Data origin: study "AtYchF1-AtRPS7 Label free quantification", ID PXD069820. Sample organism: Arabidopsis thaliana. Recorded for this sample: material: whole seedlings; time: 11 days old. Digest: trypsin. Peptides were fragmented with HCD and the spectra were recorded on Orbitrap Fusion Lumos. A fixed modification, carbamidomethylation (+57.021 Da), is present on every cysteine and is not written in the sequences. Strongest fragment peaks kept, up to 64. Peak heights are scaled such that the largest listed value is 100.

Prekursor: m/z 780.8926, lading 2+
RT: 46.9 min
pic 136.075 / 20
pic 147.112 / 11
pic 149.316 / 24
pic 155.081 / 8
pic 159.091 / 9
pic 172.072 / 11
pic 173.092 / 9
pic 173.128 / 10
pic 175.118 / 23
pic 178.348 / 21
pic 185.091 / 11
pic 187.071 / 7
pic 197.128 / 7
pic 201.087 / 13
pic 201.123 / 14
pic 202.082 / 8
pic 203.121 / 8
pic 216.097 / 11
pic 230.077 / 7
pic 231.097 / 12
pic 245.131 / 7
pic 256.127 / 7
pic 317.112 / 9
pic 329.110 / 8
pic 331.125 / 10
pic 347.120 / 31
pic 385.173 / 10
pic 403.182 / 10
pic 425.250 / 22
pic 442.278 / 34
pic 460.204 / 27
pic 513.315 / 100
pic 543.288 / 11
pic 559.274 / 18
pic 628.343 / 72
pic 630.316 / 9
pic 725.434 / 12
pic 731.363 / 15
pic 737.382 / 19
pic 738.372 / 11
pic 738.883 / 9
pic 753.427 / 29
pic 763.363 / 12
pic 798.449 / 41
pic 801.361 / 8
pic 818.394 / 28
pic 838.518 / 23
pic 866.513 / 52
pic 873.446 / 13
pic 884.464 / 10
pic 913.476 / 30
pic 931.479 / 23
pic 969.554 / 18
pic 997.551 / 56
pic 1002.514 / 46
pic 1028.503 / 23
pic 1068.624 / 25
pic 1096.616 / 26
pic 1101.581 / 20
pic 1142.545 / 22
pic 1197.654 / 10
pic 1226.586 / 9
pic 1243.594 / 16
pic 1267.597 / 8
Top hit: (carb)-TSDLVALSGGHTFGR
Probability: 85%
Not ruled out: none found
Theoretical neutral mass: 1559.7692 Da
Precursor error: +0.9 ppm
Backbone bonds with an ion: 7 of 14
From protein: Peroxidase 22 (PER22, P24102)
Measured neutral mass: 1559.771 Da
Assignments:
m/z 175.118: y1
m/z 731.363: y7
m/z 818.394: y8
m/z 931.479: y9
m/z 1002.514: y10
m/z 1101.581: y11
m/z 347.120: b3
m/z 460.204: b4
m/z 559.274: b5
m/z 630.316: b6
m/z 801.361: y8-NH3
m/z 913.476: y9-H2O
m/z 1197.654: y12-NH3
m/z 329.110: b3-H2O
m/z 202.082: internal SGG